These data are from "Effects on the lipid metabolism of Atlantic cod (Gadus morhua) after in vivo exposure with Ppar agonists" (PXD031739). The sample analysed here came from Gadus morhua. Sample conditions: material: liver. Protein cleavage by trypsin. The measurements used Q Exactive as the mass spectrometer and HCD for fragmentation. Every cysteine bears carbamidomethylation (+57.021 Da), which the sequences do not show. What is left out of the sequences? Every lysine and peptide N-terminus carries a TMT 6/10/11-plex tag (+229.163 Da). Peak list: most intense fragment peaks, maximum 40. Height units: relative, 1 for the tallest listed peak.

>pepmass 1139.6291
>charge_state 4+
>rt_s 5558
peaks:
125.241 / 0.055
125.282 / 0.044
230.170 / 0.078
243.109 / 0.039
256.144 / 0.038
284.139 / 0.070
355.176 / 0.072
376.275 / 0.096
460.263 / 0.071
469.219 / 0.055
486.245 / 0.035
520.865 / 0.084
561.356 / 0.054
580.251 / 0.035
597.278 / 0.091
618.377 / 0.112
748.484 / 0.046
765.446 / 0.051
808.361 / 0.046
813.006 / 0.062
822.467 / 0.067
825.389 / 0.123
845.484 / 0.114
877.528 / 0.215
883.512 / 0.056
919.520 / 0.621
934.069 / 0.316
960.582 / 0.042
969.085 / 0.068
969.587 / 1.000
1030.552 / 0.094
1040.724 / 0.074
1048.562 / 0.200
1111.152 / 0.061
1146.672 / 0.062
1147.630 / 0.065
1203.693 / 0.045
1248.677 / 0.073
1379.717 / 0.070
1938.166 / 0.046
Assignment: VGLAIKPGTTVEELAPWANQIDMALVMTVEPGFGGQK
Match probability: 99%
Modified residues: only the fixed ones
Calculated monoisotopic mass: 4554.4839 Da
Error: +0.8 ppm
Share of listed intensity explained: 88%
Bonds covered: 19 of 36
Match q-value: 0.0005
Source protein: Ribulose-phosphate 3-epimerase (A0A8C5CHM7)
Residues: 102-138
Stretches of unproven order: V1-K6, P7-V11, P16-W17, Q20-V26, G35-Q36
Ions assigned: y1 376.275 | y3 561.356 | y4 618.377 | y5 765.446 | y6 822.467 | y7 919.520 | y7^2+ 460.263 | y8 1048.562 | y9 1147.630 | y10 1248.677 | y11 1379.717 | b6 1040.724 | b6^2+ 520.865 | b11^2+ 748.484 | b12^2+ 813.006 | b13^2+ 877.528 | b14^2+ 934.069 | b15 1938.166 | b15^2+ 969.587 | b17^2+ 1111.152 | b18^2+ 1146.672 | b19^2+ 1203.693 | y8-18 1030.552 | b15-18^2+ 960.582 | internal NQ 243.109 | internal PW-28 256.144 | internal PW 284.139 | internal APW 355.176 | internal PWAN 469.219 | internal PWANQ 597.278 | whole tag 230.170